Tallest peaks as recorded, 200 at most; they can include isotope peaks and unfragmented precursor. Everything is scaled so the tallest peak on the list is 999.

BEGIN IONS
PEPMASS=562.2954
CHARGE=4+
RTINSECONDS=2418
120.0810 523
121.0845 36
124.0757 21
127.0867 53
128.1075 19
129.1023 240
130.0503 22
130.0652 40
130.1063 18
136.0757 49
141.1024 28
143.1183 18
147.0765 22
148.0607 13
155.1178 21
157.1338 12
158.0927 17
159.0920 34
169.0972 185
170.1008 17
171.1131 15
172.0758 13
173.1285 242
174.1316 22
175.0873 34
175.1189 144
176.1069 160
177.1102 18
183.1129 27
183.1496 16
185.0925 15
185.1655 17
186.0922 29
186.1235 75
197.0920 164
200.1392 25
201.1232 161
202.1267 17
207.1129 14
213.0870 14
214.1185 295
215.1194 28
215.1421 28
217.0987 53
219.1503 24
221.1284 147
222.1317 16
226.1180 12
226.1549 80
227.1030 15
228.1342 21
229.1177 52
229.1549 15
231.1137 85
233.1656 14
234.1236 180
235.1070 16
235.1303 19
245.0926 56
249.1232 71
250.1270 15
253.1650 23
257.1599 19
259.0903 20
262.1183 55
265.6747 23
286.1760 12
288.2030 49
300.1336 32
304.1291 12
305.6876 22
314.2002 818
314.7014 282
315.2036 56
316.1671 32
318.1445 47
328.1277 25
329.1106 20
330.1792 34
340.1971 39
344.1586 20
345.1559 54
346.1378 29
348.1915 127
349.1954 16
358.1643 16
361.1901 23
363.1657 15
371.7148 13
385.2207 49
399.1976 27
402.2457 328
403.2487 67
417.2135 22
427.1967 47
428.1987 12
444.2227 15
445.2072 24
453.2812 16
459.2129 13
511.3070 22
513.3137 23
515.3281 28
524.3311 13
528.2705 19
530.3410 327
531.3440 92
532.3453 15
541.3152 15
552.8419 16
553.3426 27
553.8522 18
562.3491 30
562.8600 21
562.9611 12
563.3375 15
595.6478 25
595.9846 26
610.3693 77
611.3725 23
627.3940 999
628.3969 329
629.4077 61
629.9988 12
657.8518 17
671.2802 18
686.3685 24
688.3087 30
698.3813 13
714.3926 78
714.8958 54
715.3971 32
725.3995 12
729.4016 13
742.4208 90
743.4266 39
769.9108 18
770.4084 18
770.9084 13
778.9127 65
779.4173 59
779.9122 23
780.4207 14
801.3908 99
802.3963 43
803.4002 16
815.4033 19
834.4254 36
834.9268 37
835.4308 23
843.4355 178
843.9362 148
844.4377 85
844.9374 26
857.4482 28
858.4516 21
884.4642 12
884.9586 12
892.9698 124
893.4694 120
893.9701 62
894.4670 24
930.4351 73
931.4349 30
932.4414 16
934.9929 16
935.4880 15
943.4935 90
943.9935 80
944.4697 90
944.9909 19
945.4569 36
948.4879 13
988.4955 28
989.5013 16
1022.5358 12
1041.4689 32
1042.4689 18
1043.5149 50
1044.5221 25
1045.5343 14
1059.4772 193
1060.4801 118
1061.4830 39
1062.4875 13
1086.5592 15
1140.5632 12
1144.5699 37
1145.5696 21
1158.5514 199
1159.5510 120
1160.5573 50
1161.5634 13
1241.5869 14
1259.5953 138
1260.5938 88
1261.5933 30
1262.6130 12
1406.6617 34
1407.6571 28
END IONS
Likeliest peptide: VNFTVEEIRGLMDDPKNIR
Estimated probability: 0.99
Next best: none
Theoretical neutral mass: 2245.1525 Da | Explained intensity: 68% | Bonds covered: 15 of 18 | Measured neutral mass: 2245.152 Da | Order not shown by the fragments: V1-N2, R9-L11
Peak assignments:
immonium F: 120.0810
immonium F 13C: 121.0845
int(GL-28): 143.1183
y1-17: 158.0927
int(GL): 171.1131
int(TV-28): 173.1285
int(TV-28) 13C: 174.1316
y1: 175.1189
int(TV-18): 183.1129
int(DP-28): 185.0925
a2: 186.1235
b2-17: 197.0920
int(NI-28): 200.1392
int(TV): 201.1232
int(TV) 13C: 202.1267
int(DP): 213.0870
b2: 214.1185
b2 13C: 215.1194
int(FT-28): 221.1284
int(FT-28) 13C: 222.1317
int(PK): 226.1549
int(NI): 228.1342
int(VE): 229.1177
int(FT-18): 231.1137
int(NF-28): 234.1236
int(FT): 249.1232
int(FT) 13C: 250.1270
y4-17^2: 257.1599
int(EE): 259.0903
int(NF): 262.1183
y4^2: 265.6747
y2: 288.2030
y5-17^2: 305.6876
y5^2: 314.2002
y5^2 13C: 314.7014
y5^2 13C2: 315.2036
int(FTV-18): 330.1792
int(PKN): 340.1971
b3-17: 344.1586
int(NFT-18): 345.1559
int(FTV): 348.1915
int(FTV) 13C: 349.1954
b3: 361.1901
int(NFT): 363.1657
y6^2: 371.7148
y3-17: 385.2207
y3: 402.2457
y3 13C: 403.2487
b4-18: 444.2227
b4-17: 445.2072
int(PKNI): 453.2812
y4-17: 513.3137
y4: 530.3410
y4 13C: 531.3440
y4 13C2: 532.3453
y15^3: 595.6478
y15^3 13C: 595.9846
y5-17: 610.3693
y5-17 13C: 611.3725
y5: 627.3940
y5 13C: 628.3969
y11^2: 657.8518
y12^2: 714.3926
y12^2 13C: 714.8958
y12^2 13C2: 715.3971
y6-17: 725.3995
y6: 742.4208
y6 13C: 743.4266
y13-18^2: 769.9108
y13-18^2 13C: 770.4084
y13-18^2 13C2: 770.9084
y13^2: 778.9127
y13^2 13C: 779.4173
y13^2 13C2: 779.9122
y13^2 13C3: 780.4207
y14-18^2: 834.4254
y14-18^2 13C: 834.9268
y14-18^2 13C2: 835.4308
y14^2: 843.4355
y14^2 13C: 843.9362
y14^2 13C2: 844.4377
y14^2 13C3: 844.9374
y7: 857.4482
y7 13C: 858.4516
y15-17^2: 884.4642
y15-17^2 13C: 884.9586
y15^2: 892.9698
y15^2 13C: 893.4694
y15^2 13C2: 893.9701
y15^2 13C3: 894.4670
y16^2: 943.4935
y16^2 13C: 943.9935
y8: 988.4955
y8 13C: 989.5013

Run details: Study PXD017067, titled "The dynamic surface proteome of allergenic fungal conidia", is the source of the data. The study profiles surface-exposed and secreted proteins of allergenic fungal conidia by trypsin shaving, comparing the Aspergillus fumigatus surface proteome across growth temperatures and germination stages, and extends the comparison to Alternaria alternata, Penicillium rubens and Cladosporium herbarum. The sample: organism: Alternaria alternata; material: resting conidia. Protease: trypsin. The instrument was Q Exactive.